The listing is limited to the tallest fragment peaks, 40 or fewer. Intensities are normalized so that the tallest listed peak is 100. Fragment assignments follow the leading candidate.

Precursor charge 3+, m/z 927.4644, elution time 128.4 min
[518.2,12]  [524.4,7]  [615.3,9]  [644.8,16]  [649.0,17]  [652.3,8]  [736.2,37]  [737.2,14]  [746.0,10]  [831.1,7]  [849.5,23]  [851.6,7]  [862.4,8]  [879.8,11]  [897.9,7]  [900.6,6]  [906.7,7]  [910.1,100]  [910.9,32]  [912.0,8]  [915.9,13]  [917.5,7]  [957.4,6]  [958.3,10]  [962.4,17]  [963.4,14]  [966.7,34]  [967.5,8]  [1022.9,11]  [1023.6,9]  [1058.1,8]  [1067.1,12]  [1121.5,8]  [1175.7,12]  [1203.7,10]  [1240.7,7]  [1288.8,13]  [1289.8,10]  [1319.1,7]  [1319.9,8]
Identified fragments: 518.2: y4; 736.2: y6; 849.5: y7; 962.4: y8; 524.4: b7++; 1288.8: b9; 910.1: b14++; 966.7: b15++; 1022.9: b16++; 851.6: b13-H2O++; 957.4: b15-H2O++; 1175.7: y10 or b8; 737.2: y6 isotope; 1289.8: b9 isotope
Proposed sequence: [TMT6plex]-ELSQMQTQISETNVILSMDNNR
Assignment confidence: very likely
Alternatives: -
Chemical formula: C111[13C]4H195N32[15N]O42S2
Monoisotopic mass: 2779.3683 Da
Precursor error: +1.1 ppm
Bond coverage: 6 of 21
From protein: Keratin, type II cytoskeletal 1 (KRT1, P04264)
Residues the ladder does not order: E1-T7, Q8-I9, S10-V14, S17-M18, D19-R22

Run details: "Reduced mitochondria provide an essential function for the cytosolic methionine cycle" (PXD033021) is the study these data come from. Organism: Paratrimastix pyriformis. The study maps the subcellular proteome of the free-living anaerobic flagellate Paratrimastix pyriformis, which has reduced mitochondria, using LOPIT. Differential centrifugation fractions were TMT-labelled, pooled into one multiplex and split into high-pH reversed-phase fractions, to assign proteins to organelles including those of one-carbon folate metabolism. Conditions of this sample: material: cells; tmt channels: differential centrifugation subcellular fractions (LOPIT). Proteins were cut into peptides with trypsin. The peptide ions were fragmented by CID; the mass spectrometer was Orbitrap Fusion. Fragment tolerance: 0.5 m/z.